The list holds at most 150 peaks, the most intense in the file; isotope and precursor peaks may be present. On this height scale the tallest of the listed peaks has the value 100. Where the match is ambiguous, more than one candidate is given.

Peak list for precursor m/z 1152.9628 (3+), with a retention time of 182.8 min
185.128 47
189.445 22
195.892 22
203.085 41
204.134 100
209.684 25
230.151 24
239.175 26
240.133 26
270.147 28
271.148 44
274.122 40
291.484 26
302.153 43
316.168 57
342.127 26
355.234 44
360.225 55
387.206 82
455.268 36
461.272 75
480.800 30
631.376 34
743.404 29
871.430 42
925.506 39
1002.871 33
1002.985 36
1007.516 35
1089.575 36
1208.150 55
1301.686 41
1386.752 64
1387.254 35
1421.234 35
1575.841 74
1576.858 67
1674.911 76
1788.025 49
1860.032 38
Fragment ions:
y2 +GK 204.134
y4 +GV 360.225
y5 +T 461.272
y7 +GI 631.376
y15 1575.841
y16 +V 1674.911
y23++ 1208.150
b2 +LA 185.128
b3 +M 316.168
b4 +A 387.206
b8 743.404
b10-H2O 925.506
int. AM 203.085
int. AMA 274.122
int. MAV 302.153
int. AIVA 355.234
ID: LAMAVLSGLSVGEIQEAIVANRPETLYGITGVGK
Estimated probability: 0.90
Elemental formula: C153H258N40O48S
Theoretical neutral mass: 3455.8698 Da
Precursor error: -0.9 ppm
Matched intensity: 51%
Backbone bonds with an ion: 11 of 33
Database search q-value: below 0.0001
Taxon: Chlorobaculum tepidum
Precursor neutral mass: 3455.867 Da

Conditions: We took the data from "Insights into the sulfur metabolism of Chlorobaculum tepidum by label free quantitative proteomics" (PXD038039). Material from Chlorobaculum tepidum TLS was analysed. Sample details: material: whole cell lysate; time: 40 hours post incubation. Peptides were produced with trypsin as the protease. Fragmentation mode: HCD.